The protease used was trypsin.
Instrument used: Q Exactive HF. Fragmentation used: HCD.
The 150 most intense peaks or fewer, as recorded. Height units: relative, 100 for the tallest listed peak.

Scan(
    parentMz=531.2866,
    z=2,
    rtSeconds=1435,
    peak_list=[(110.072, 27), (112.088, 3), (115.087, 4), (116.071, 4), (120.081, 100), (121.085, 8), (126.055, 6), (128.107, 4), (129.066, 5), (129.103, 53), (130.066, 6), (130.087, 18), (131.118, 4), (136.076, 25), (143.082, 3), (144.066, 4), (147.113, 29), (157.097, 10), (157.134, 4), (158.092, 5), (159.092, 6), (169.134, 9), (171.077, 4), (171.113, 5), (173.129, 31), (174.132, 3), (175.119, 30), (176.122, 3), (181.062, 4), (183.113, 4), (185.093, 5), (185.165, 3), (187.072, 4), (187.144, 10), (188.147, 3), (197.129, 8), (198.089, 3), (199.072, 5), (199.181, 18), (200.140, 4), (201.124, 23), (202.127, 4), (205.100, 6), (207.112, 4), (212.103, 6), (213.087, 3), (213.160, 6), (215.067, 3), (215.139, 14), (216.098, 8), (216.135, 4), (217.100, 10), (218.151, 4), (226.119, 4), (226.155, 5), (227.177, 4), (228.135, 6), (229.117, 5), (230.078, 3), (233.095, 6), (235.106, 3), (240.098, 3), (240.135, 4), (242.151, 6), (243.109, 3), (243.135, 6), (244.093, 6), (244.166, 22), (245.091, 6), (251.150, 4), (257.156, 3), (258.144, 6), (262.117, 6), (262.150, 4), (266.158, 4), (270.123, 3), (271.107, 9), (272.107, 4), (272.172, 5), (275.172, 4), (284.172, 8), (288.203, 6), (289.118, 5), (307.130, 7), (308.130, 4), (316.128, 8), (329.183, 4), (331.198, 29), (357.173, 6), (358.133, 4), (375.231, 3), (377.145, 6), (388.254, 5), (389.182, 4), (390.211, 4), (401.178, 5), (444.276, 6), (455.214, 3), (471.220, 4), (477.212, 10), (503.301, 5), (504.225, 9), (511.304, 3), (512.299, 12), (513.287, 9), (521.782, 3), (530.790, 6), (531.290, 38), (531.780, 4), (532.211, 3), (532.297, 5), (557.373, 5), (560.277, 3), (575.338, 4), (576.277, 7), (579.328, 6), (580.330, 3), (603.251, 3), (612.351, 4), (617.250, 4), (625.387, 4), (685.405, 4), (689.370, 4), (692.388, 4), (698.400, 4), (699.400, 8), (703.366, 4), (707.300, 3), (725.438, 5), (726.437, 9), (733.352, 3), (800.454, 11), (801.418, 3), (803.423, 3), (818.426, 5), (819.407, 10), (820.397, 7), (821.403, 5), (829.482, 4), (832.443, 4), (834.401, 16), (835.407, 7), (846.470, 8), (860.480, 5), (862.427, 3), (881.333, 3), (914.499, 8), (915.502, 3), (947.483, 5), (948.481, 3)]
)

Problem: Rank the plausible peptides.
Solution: FNDQLISPK [0.99]

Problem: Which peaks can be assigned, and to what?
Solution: 120.081 [immonium F] | 121.085 [immonium F iso1] | 129.103 [y1-H2O] | 130.087 [y1-NH3] | 147.113 [y1] | 226.155 [y2-H2O] | 244.166 [y2] | 245.091 [b2-NH3] | 262.117 [b2] | 331.198 [y3] | 358.133 [internal NDQ] | 377.145 [b3] | 444.276 [y4] | 471.220 [internal NDQL] | 557.373 [y5] | 800.454 [y7] | 914.499 [y8] | 915.502 [y8 iso1]